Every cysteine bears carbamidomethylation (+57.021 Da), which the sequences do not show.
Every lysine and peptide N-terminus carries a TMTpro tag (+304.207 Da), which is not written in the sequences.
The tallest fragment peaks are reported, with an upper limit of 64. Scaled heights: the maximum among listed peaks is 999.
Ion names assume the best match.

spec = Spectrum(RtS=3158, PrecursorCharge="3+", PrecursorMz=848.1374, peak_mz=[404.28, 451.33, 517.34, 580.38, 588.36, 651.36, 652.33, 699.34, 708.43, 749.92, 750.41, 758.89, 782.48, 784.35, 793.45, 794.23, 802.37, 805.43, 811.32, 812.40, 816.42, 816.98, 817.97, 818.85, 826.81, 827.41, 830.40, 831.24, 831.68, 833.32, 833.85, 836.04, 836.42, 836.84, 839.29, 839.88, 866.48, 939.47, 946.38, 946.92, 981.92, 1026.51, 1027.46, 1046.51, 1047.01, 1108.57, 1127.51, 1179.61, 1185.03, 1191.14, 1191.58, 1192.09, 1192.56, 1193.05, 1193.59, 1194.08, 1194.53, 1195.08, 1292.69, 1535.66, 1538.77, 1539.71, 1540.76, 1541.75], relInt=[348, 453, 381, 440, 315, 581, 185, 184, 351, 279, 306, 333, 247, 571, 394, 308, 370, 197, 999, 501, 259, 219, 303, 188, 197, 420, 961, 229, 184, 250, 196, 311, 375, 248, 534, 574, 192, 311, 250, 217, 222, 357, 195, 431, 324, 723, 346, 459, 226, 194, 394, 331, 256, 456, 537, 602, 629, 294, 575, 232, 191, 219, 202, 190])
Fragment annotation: y1 at 451.33, y2 at 580.38, y3 at 651.36, y4 at 811.32, y5 at 939.47, y6 at 1026.51, y7 at 1127.51, y11^2+ at 782.48, y12^2+ at 839.29, b7^2+ at 708.43, b8^2+ at 758.89, b9^2+ at 802.37, b11^2+ at 946.38, b12^2+ at 981.92, b13^2+ at 1046.51, b8-18^2+ at 749.92, b9-18^2+ or y4-18 at 793.45, b2 or b10^2+ at 866.48, y3 13C at 652.33, y4 13C at 812.40, y6 13C at 1027.46
Top candidate: KELFSTTTSQCAEK [0.99]
Formula: C92[13C]21H187N21[15N]6O35S
Calculated mass: 2541.3930 Da
Precursor mass error: -1.0 ppm
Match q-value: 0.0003
Organism: Homo sapiens
Neutral mass: 2541.390 Da
Residues whose order the peaks leave open: K1-E2, F4-T7

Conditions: The sample was taken from Homo sapiens. Experimental condition: strain: Ramos; material: cells; extract: streptavidin enrichment of probe-labelled proteins (protein-directed ABPP); method: TMT multiplex, MS3, Orbitrap; multiplexed conditions: DMSO or competitors FWG-1A, FWG-1B, FWG-2A, FWG-2B (50 µM, 3 h) followed by alkyne probes FWG-3A, FWG-3B, FWG-4A, FWG-4B (10 µM, 1 h); fraction: 09. Cleaved with trypsin. Fragmentation: CID. The fragment scans are low resolution (about ±0.5 m/z).